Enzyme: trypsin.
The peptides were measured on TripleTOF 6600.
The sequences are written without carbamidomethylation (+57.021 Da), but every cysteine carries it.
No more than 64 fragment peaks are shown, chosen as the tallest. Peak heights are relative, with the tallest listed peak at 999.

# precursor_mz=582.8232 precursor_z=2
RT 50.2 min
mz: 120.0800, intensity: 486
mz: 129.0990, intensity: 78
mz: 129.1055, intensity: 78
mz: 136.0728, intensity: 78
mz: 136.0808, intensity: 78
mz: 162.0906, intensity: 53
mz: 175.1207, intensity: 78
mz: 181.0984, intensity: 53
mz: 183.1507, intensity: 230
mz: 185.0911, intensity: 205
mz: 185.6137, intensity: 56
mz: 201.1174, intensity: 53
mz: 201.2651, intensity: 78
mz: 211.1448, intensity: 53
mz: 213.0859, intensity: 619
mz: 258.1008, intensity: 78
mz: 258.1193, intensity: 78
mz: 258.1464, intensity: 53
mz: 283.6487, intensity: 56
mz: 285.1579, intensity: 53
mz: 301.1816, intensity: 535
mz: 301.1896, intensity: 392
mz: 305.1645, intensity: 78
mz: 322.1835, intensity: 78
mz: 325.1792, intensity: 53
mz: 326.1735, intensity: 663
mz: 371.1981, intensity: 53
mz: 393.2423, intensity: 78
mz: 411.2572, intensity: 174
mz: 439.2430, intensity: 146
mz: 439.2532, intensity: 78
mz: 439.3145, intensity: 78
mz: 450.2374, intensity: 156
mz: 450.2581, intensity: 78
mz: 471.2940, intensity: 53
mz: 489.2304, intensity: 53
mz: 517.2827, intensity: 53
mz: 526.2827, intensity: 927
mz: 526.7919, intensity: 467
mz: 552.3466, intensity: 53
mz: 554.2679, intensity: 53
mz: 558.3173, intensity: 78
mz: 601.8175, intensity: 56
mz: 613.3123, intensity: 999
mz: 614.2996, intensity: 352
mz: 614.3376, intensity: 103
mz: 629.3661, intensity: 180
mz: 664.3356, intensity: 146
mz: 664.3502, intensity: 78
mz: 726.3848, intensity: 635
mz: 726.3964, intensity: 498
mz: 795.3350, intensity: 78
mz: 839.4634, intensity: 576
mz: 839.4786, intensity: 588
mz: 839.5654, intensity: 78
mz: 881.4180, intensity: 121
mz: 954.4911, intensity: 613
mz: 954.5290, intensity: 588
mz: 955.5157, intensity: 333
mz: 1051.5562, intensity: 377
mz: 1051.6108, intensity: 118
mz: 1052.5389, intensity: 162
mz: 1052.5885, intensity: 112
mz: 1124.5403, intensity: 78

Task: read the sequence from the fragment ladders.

With m/z 582.8232 and charge 2+, the precursor has a neutral mass of 1163.632 Da.

The y series is read from the C-terminus and starts from water plus a proton (19.018):
y1 175.1207: +156.1029 = R
y2 322.1835: +147.0628 = F
y3 450.2374: +128.0539 = Q
y4 613.3123: +163.0749 = Y
y5 726.3964: +113.0841 = L/I
y6 839.4786: +113.0822 = L/I
y7 954.4911: +115.0125 = D
y8 1051.5562: +97.0651 = P
From: last y ion; to: whole peptide (MH+); difference: 113.08 = L/I

The b-ion series, read from the N-terminus, with a start of 1.007 (one proton):
b2 211.1448: +210.1375 = a gap (could be L/I + P, in either order)
b3 326.1735: +115.0287 = D
b4 439.2532: +113.0797 = L/I
b5 552.3466: +113.0934 = L/I

Answer: the peptide is IPDLIYQFR, with calculated mass 1163.634 Da. Note that the steps do not separate L from I.

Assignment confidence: 0.99
Peak labels: 120.0800: Imm-F; 136.0728: Imm-Y; 175.1207: y1; 183.1507: a2; 185.0911: int(PD-CO); 211.1448: b2; 213.0859: int(PD); 305.1645: y2-NH3; 322.1835: y2; 326.1735: b3; 411.2572: a4; 439.2532: b4; 450.2374: y3; 517.2827: y8-H2O++; 526.2827: y8++; 526.7919: y8++ isotope; 552.3466: b5; 613.3123: y4; 726.3964: y5; 839.4786: y6; 954.4911: y7; 1051.5562: y8